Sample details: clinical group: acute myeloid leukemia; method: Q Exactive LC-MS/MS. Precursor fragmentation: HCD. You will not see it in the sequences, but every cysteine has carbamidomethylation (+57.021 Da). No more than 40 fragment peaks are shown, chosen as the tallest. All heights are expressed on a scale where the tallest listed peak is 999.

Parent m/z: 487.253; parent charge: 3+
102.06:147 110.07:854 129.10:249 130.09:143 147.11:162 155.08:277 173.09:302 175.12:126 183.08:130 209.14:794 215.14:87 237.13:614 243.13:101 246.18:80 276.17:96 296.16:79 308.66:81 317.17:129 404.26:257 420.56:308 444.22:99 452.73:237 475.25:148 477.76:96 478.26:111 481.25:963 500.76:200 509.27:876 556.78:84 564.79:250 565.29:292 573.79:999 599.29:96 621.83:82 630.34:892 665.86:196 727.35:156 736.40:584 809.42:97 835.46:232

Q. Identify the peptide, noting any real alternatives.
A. EALELRDNDKTR (0.99)

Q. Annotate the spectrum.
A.
y1	175.12
y2	276.17
y3	404.26
y5²⁺	317.17
y7²⁺	452.73
y8²⁺	509.27
y9²⁺	573.79
y10²⁺	630.34
y10³⁺	420.56
y11²⁺	665.86
y7-NH3²⁺	444.22
y8-NH3²⁺	500.76
y9-H2O²⁺	564.79
y9-NH3²⁺	565.29
y10-NH3²⁺	621.83
b2-H2O	183.08
b3-H2O	296.16
b7-H2O	809.42
a1	102.06
a2	173.09
prec-H2O³⁺	481.25
int LE-CO	215.14
int LE	243.13